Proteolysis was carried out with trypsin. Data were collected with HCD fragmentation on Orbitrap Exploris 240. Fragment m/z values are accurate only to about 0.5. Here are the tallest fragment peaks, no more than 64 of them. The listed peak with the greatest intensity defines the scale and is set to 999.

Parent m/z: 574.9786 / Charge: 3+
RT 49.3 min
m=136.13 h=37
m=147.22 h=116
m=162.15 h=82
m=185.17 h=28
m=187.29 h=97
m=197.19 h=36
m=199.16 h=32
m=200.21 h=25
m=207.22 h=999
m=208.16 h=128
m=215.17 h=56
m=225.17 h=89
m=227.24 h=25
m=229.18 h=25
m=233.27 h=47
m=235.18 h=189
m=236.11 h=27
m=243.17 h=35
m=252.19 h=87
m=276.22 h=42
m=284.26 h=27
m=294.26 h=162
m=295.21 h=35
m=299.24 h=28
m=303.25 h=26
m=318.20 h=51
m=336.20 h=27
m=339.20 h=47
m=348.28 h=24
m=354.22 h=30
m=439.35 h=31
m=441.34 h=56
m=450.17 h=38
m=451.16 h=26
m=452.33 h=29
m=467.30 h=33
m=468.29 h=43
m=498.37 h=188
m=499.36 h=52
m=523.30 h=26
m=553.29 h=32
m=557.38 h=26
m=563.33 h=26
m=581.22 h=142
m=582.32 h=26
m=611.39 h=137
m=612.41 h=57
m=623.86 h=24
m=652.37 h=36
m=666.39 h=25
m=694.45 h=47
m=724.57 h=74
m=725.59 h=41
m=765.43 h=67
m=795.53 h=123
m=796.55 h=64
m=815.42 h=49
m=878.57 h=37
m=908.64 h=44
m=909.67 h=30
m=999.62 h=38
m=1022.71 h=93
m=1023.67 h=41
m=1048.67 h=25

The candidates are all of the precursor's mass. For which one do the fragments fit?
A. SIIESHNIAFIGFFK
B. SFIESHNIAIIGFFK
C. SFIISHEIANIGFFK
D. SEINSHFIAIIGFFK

B. Matching b and y ions: 5 for A, 14 for B, 11 for C and 10 for D.

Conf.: 99%
Assignments:
147.22: y1+
207.22: a2+
235.18: b2+
276.22: y2-H2O+
294.26: y2+
348.28: b3+
441.34: y3+
498.37: y4+
499.36: y4+ iso1
611.39: y5+
612.41: y5+ iso1
724.57: y6+
725.59: y6+ iso1
795.53: y7+
796.55: y7+ iso1
815.42: b7+
908.64: y8+
909.67: y8+ iso1
999.62: b9+
1022.71: y9+
1023.67: y9+ iso1